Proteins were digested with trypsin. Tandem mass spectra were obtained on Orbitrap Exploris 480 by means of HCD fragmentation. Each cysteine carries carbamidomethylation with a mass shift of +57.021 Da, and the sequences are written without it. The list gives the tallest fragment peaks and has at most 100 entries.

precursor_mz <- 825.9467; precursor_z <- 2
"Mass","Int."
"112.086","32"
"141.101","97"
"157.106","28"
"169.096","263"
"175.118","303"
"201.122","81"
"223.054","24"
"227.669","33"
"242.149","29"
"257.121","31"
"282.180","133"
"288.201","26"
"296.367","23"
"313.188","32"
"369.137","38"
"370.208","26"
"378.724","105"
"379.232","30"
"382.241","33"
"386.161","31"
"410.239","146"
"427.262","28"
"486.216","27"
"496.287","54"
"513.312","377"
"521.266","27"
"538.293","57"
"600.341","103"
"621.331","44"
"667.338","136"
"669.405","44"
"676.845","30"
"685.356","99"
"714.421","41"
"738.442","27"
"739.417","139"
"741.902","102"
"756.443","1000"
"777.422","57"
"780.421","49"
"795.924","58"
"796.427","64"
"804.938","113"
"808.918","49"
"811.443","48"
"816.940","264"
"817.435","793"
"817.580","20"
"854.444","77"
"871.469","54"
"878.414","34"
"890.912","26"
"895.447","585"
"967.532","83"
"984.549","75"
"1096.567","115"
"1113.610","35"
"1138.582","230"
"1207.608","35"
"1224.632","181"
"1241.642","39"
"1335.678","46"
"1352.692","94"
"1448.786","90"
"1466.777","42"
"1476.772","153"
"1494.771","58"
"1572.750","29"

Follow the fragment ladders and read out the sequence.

Precursor m/z = 825.9467, charge = 2+, neutral mass = 1649.879 Da.

From a start of water plus a proton (19.018), the y ions read from the C-terminal end:
y1 175.118: +156.100 = R
y2 288.201: +113.083 = L/I
y4 513.312: +225.111 = possibly P + Q (order not shown)
y5 669.405: +156.093 = R
y6 756.443: +87.038 = S
y7 871.469: +115.026 = D
y8 984.549: +113.080 = L/I
y10 1241.642: +257.093 = possibly C(+57.02) + P, or E + Q (order not shown)
Whole peptide (MH+) minus the last y ion: 409.24 = residues left unassigned

b-ion series, N-terminus onward, starting at 1.007 (a proton):
b2 169.096: +168.089 = possibly A + P (order not shown)
b3 282.180: +113.084 = L/I
b4 410.239: +128.059 = Q
b5 538.293: +128.054 = Q
b6 667.338: +129.045 = E
b7 780.421: +113.083 = L/I
b8 895.447: +115.026 = D
b10 1138.582: +243.135 = possibly D + K, or R + S (order not shown)
b 1476.772: +338.190 = residues left unassigned
From the last b ion to the whole peptide (MH+ - H2O): 156.10 = R

Reading, N- to C-terminus: [gap 168.089]LQQELDSR[gap 225.111]LR (unresolved stretches are given as masses). Leu and Ile weigh the same, so both are written L.

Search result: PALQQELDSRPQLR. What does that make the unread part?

Gap 168.089 -> PA (168.090)
Gap 225.111 -> PQ (225.111)
Calculated mass 1649.885 Da; observed 1649.879 Da.

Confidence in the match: confident
Annotated peaks:
112.086 imm. R-NH3
141.101 a2+
157.106 y1-H2O+
169.096 b2+
175.118 y1+
242.149 int(LQ)
257.121 int(QQ)
282.180 b3+
288.201 y2+
313.188 int(ALQ)
370.208 int(LQQ)
382.241 a4+
410.239 b4+
486.216 int(QELD)
496.287 y4-NH3+
513.312 y4+
521.266 b5-NH3+
538.293 b5+
621.331 y10++
667.338 b6+
669.405 y5+
676.845 y11-NH3++
685.356 y11++
738.442 y6-H2O+
739.417 y6-NH3+
741.902 y12++
756.443 y6+
777.422 y13++
780.421 b7+
816.940 parent-H2O++
817.435 parent-NH3++
854.444 y7-NH3+
871.469 y7+
878.414 b8-NH3+
895.447 b8+
967.532 y8-NH3+
984.549 y8+
1096.567 y9-NH3+
1138.582 b10+
1224.632 y10-NH3+
1241.642 y10+
1352.692 y11-NH3+
1448.786 a13+
1476.772 b13+